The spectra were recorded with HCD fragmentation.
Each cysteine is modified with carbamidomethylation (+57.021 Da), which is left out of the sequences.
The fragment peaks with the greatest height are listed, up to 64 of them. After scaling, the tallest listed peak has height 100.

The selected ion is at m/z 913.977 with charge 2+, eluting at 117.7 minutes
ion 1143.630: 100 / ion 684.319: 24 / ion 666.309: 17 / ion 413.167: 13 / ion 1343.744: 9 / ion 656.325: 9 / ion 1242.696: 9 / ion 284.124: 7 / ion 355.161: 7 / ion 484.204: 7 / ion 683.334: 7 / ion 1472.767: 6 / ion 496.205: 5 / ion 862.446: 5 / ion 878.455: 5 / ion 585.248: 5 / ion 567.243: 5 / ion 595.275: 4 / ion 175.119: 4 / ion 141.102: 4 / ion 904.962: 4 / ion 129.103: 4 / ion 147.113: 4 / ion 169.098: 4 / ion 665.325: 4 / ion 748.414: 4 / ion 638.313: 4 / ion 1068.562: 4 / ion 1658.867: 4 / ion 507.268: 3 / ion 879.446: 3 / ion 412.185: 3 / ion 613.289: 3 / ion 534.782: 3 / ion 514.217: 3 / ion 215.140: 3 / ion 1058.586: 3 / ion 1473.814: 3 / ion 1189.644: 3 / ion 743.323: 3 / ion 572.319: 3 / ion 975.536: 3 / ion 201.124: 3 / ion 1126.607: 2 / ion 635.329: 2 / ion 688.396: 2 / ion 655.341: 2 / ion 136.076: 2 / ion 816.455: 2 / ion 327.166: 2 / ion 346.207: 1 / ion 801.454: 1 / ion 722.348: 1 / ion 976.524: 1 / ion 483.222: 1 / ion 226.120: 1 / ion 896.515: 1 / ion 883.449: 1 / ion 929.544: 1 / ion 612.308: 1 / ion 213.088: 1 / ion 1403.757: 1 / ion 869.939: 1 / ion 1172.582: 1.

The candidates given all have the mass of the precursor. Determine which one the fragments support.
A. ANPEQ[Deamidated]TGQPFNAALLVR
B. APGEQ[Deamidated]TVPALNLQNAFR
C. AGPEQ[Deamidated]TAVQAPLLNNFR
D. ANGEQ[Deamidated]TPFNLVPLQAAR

Option B. Number of matched b and y ions: 3 for A, 19 for B, 9 for C and 3 for D.

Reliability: 99%
Annotated peaks:
mz,ion
141.102,a2
169.098,b2
175.119,y1
201.124,internal TV
226.120,b3
284.124,internal PGE
327.166,a4
355.161,b4
413.167,internal PGEQ[Deamidated]
484.204,b5
507.268,y4
514.217,internal PGEQ[Deamidated]T
567.243,b6-H2O
572.319,y10++
585.248,b6
635.329,y5
656.325,a7
666.309,b7-H2O
684.319,b7
748.414,y6
862.446,y7
869.939,y16-NH3++
878.455,y16++
904.962,prec-H2O++
975.536,y8
1126.607,y10-NH3
1143.630,y10
1242.696,y11
1343.744,y12
1472.767,y13
1658.867,y15